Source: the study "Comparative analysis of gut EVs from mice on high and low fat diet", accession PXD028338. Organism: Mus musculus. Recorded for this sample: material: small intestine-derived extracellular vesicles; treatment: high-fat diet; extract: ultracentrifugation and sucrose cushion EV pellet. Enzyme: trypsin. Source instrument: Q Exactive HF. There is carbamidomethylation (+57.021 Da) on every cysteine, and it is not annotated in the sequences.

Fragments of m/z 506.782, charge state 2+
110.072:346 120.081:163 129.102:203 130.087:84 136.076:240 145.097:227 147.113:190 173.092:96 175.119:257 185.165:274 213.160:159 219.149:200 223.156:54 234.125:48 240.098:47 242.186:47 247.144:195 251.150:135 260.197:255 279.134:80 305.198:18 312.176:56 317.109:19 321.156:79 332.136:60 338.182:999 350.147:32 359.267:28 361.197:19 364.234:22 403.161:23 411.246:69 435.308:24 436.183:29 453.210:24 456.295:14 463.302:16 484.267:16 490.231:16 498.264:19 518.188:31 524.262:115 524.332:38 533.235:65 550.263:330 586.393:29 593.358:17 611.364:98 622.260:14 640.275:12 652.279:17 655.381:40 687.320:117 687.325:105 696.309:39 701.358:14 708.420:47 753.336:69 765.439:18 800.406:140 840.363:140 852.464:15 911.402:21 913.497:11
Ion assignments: 110.072 [imm. H], 136.076 [imm. Y], 175.119 [y1], 185.165 [a2], 213.160 [b2], 223.156 [internal-IH-28], 251.150 [internal-IH], 321.156 [y2-17], 338.182 [y2], 350.147 [internal-HPD], 364.234 [internal-IIH], 435.308 [a4], 436.183 [y3-17], 453.210 [y3], 463.302 [b4], 533.235 [y4-17], 550.263 [y4], 687.320 [y5], 800.406 [y6], 913.497 [y7]
Matches:
1. VIIHPDYR (near certain, 99%)
Modified residues: none
Molecular formula: C47H73N13O12
Share of listed intensity explained: 52%